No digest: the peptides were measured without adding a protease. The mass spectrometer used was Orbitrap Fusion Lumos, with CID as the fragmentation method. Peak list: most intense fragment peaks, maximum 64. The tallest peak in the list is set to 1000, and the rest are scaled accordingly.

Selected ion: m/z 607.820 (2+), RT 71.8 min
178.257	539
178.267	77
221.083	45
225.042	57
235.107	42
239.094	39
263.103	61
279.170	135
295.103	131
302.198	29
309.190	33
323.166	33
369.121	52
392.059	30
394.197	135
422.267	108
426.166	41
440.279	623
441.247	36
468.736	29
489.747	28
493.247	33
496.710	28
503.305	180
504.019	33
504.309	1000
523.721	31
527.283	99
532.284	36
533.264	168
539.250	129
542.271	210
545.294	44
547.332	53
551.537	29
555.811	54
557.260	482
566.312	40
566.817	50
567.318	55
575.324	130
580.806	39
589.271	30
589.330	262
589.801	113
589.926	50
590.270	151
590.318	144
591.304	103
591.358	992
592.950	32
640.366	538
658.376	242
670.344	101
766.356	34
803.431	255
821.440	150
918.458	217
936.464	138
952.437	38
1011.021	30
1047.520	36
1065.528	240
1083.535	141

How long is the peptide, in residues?
Its length is 10 residues.

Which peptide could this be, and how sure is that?
1. ETSKVIYDFI	99%

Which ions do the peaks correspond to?
279.170 (y2+) | 394.197 (y3+) | 426.166 (int YDF) | 468.736 (b8++) | 527.283 (b5-H2O+) | 533.264 (b9-H2O++) | 539.250 (y4-H2O+) | 542.271 (b9++) | 545.294 (b5+) | 557.260 (y4+) | 640.366 (b6-H2O+) | 658.376 (b6+) | 670.344 (y5+) | 803.431 (b7-H2O+) | 821.440 (b7+) | 918.458 (b8-H2O+) | 936.464 (b8+) | 1065.528 (b9-H2O+) | 1083.535 (b9+)

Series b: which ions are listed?
b5, b6, b7, b8 and b9.

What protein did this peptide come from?
Actin nucleation-promoting factor WASL (WASL, O00401), residues 250 to 259.

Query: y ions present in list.
y2, y3, y4 and y5.